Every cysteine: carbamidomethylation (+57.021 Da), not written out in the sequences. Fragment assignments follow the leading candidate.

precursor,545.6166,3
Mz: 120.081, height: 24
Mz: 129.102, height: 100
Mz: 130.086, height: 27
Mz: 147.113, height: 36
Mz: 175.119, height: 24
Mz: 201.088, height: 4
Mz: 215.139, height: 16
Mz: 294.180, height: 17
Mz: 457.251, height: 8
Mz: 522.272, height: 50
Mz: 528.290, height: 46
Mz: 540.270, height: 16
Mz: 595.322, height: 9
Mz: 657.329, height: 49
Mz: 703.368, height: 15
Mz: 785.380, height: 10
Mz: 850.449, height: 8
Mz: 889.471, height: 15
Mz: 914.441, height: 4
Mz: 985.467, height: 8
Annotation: 147.11: y1, 294.18: y2, 522.27: y4, 850.45: y7, 457.25: b4, 528.29: b5, 657.33: b6, 785.38: b7, 914.44: b8, 985.47: b9, 129.10: y1-H2O, 130.09: y1-NH3, 201.09: int AE, 120.08: imm. F
Peptide call: SRVNAEQEAKPMFK, 0.99
PTMs: none | Elemental formula: C70H115N21O22S | Calculated monoisotopic mass: 1633.8246 Da | Precursor error: +2.0 ppm | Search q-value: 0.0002 | From protein: Flagellar P-ring protein (flgI, Q88ES0) | Position in protein: 312-325 | Observed mass: 1633.828 Da

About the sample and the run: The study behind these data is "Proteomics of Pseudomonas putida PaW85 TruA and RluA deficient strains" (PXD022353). Derived from Pseudomonas putida KT2440. Digestion of the proteins employed trypsin. The instrument was LTQ Orbitrap XL.